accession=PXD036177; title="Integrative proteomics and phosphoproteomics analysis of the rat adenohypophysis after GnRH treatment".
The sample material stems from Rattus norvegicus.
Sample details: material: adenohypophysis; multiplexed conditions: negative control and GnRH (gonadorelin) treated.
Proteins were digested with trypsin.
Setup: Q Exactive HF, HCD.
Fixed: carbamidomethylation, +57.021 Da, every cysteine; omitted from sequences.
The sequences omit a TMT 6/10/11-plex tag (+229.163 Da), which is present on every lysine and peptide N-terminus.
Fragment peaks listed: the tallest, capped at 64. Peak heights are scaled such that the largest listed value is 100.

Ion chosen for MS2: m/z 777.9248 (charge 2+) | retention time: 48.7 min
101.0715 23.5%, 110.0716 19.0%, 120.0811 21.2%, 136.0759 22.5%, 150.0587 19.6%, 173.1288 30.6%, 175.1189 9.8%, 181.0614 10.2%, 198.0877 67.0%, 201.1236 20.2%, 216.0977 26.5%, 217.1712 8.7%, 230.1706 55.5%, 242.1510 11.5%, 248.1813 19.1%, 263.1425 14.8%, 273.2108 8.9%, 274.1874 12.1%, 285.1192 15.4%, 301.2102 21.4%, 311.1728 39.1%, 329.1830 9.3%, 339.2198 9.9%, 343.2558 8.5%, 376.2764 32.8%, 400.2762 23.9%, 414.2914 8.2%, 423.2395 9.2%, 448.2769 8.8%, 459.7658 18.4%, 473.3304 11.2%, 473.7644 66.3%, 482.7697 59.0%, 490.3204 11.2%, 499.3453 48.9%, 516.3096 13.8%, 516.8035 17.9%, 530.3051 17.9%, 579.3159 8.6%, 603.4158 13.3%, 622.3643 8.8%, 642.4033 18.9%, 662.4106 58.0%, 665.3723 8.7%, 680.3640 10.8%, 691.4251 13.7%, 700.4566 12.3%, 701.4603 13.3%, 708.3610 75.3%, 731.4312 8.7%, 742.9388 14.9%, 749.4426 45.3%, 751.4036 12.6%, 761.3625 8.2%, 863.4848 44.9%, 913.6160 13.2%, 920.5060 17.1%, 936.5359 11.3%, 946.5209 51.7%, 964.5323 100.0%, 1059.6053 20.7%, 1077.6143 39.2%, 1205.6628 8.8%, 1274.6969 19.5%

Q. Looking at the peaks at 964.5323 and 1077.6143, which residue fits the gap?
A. The separation is 113.0820, consistent with leucine or isoleucine (L/I) at residue mass 113.0841.

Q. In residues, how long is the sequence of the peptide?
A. Peptide length = 12 residues.

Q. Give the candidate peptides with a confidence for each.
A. AVVYSNTIQSIM (confidence 99%)

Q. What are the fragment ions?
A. imm Q (101.0715); imm Y (136.0759); y1 (150.0587); tag ion (230.1706); y2 (263.1425); a1 (273.2108); b1 (301.2102); int(NTI-18) (311.1728); int(NTI) (329.1830); b2 (400.2762); b3 (499.3453); b4 (662.4106); b5-18 (731.4312); b5 (749.4426); b6 (863.4848); a7 (936.5359); b7-18 (946.5209); b7 (964.5323); b8-18 (1059.6053); b8 (1077.6143); b9 (1205.6628); b10-18 (1274.6969)

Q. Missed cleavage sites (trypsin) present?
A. Zero missed sites.

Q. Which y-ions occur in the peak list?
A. y1 and y2.

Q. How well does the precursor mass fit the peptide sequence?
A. Calculated m/z 777.9236 implies an error of +1.6 ppm.